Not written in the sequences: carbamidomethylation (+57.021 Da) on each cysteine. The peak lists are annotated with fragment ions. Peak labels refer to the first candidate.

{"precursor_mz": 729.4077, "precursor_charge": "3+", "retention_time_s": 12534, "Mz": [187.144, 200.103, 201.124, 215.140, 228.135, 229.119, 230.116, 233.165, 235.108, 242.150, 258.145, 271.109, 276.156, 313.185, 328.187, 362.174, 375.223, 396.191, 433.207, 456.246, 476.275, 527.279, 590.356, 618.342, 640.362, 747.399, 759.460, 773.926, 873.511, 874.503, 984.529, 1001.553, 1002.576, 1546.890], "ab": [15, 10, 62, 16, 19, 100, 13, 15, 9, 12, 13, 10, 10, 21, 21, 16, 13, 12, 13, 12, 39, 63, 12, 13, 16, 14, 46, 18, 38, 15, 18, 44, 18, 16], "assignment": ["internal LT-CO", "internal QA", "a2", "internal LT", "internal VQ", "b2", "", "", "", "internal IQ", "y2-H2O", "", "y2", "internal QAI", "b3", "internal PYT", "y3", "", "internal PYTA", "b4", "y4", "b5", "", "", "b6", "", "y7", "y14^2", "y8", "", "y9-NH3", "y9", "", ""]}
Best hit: DLVQAIPYTAIQNGLLTVEK 0.99
Molecular formula: C99H164N24O31 | Matched intensity: 81% | Bond coverage: 11 of 19 | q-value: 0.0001 | From protein: Aconitate hydratase B (acnB, B8C3V9) | Protein positions: 546-565 | Order not shown by the fragments: D1-L2, P7-I11, G14-L16, E19-K20

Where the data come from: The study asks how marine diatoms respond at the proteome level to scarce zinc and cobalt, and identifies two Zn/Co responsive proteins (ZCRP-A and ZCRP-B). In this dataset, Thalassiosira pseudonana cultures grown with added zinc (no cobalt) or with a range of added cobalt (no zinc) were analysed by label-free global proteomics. Proteolytic enzyme: trypsin. Analysis was carried out on Q Exactive.